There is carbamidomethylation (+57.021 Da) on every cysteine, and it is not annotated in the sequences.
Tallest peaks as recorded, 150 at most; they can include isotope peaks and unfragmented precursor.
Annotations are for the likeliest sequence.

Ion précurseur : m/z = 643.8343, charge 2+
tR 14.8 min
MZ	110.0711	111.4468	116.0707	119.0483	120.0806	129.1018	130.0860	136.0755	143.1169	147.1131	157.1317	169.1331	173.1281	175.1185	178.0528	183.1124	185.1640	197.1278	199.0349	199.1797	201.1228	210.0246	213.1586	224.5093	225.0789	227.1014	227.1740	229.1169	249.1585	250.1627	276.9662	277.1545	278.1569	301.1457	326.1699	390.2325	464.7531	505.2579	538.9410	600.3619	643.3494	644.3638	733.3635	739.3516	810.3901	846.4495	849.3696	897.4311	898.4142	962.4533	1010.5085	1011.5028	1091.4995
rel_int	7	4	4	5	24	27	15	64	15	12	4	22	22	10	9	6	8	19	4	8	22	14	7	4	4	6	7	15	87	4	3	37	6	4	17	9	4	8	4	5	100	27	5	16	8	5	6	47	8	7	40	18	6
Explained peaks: y1+ 147.1131 | y5+ 505.2579 | y7+ 739.3516 | y8+ 810.3901 | y10+ 1010.5085 | b2+ 277.1545 | b3+ 390.2325 | b8+ 897.4311 | y1-H2O+ 129.1018 | y1-NH3+ 130.0860 | a2+ 249.1585 | IS-CO internal 173.1281 | IS-H2O internal 183.1124 | II-CO internal 199.1797 | IS internal 201.1228 | II internal 227.1740 | immonium F 120.0806 | immonium Y 136.0755 | a2+ isotope 250.1627 | b2+ isotope 278.1569 | y10+ isotope 1011.5028
Peptide call: YIISASFDGSVK (secure, 99%)
Mods: none
Elemental formula: C59H91N13O19
Share of listed intensity explained: 58%
Bond coverage: 7 of 11
Protein match: WD40 repeat-containing protein (DDB_G0293070, Q54CB5)
Species: Dictyostelium discoideum
Residues whose order the peaks leave open: Y1-I2, S6-F7, G9-V11

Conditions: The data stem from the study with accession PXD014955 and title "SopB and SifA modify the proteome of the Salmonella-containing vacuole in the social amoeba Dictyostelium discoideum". The study's record names Dictyostelium discoideum and Salmonella enterica subsp. enterica serovar Typhimurium str. 14028S. Sample conditions: fraction: gel slice 2. The protease here was trypsin. Setup: Q Exactive, HCD.